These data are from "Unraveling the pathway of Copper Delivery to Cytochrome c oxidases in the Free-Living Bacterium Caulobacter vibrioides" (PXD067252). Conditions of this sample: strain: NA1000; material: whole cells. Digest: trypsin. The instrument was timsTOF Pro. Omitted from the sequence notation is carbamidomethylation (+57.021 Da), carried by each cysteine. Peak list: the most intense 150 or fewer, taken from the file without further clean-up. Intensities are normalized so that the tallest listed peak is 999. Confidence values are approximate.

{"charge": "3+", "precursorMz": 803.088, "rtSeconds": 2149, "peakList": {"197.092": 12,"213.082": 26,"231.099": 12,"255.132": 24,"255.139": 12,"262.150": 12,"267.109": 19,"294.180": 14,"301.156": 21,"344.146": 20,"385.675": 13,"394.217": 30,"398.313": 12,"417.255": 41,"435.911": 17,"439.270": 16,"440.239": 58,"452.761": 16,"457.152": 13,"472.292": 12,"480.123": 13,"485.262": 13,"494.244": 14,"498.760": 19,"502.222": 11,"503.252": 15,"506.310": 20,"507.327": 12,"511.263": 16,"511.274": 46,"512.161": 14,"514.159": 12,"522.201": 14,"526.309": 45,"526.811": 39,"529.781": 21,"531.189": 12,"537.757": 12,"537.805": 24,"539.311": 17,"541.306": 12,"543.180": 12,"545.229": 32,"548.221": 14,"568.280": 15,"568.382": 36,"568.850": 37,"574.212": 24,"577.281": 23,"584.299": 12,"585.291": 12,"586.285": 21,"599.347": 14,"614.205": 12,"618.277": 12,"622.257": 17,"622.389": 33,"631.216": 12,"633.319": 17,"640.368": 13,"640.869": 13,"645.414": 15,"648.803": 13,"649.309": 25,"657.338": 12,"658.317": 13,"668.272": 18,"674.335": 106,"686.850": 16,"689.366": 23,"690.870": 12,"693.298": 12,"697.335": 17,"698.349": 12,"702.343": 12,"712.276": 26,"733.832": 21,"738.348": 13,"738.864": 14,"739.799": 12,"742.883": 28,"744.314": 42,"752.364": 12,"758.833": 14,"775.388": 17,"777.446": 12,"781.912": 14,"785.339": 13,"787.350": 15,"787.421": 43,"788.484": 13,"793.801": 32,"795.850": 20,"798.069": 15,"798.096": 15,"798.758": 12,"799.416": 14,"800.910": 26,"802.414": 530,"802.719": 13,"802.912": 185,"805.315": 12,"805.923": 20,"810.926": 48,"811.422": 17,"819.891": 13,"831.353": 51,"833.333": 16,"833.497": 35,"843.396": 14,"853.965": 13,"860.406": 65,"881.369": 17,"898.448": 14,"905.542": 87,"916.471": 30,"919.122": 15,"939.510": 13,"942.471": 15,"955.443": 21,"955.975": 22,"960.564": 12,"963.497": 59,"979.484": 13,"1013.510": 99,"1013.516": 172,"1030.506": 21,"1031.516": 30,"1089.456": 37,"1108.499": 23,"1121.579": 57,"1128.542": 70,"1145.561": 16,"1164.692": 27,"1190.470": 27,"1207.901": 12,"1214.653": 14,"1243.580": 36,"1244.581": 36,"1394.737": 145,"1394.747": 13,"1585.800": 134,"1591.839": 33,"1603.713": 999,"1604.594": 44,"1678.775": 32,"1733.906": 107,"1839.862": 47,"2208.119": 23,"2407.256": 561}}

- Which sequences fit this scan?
  * KAILAAHQAFLDDPELYAGAHR, firm

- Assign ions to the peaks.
  440.24 → y4
511.27 → y5
674.34 → y6
787.42 → y7
394.22 → y7(2+)
916.47 → y8
1013.52 → y9
1128.54 → y10
1243.58 → y11
752.36 → y13(2+)
1839.86 → y16
955.98 → y17(2+)
2208.12 → y20
568.38 → b6
833.50 → b8
417.26 → b8(2+)
526.31 → b10(2+)
1164.69 → b11
640.37 → b12(2+)
1394.74 → b13
810.93 → b15(2+)
1733.91 → b16
494.24 → y5-NH3
898.45 → y8-H2O
843.40 → y15-NH3(2+)
689.37 → b13-NH3(2+)
2407.26 → parent
344.15 → int LDD
503.25 → int PELY
526.81 → b10(2+) isotope
640.87 → b12(2+) isotope
811.42 → b15(2+) isotope
1244.58 → y11 isotope

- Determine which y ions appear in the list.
  y4, y5, y6, y7, y8, y9, y10, y11, y13, y16, y17 and y20.